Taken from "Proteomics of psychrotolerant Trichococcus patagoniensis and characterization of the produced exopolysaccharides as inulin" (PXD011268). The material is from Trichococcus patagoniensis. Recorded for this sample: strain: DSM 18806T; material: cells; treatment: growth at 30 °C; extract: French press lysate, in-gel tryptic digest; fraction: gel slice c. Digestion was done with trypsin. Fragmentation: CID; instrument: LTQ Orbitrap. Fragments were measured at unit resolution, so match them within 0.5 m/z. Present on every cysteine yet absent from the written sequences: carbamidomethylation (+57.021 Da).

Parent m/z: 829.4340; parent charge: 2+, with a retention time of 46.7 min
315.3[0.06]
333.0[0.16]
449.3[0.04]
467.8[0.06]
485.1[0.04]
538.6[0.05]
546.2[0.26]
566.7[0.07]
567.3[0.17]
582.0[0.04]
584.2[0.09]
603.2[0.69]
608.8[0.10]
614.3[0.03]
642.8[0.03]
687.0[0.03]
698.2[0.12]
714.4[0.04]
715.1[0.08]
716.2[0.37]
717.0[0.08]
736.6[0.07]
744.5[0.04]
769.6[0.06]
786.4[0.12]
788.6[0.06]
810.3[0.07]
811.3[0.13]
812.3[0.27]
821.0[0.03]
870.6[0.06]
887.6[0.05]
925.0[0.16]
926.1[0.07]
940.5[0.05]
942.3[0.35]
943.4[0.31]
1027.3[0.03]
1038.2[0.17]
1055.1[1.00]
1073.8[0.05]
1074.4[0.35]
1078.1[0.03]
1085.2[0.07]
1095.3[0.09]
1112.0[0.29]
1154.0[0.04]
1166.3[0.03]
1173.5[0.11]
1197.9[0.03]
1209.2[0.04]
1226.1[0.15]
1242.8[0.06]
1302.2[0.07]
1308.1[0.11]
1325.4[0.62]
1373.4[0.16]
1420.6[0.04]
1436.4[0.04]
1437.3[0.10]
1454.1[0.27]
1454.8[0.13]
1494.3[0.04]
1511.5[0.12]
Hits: {"ANVAEVMNIIGNVEGK": "confident"}
Theoretical neutral mass: 1656.8505 Da
Mass error: +1.8 ppm
Explained intensity: 54%
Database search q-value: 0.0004
Protein match: Ribose-phosphate pyrophosphokinase (prs, A0A2T5IPA8)
Precursor neutral mass: 1656.853 Da
Interpreted peaks:
333.0  y3
546.2  y5
603.2  y6
716.2  y7
943.4  y9
1074.4  y10
1173.5  y11
1373.4  y13
485.1  b5
584.2  b6
715.1  b7
942.3  b9
1325.4  b13
1511.5  b15
567.3  b6-17
698.2  b7-17
1095.3  b11-17
811.3  b8-18 or y8-18
812.3  y8-17 or b8-17
1454.8  b14 or y14-18
717.0  y7 M+1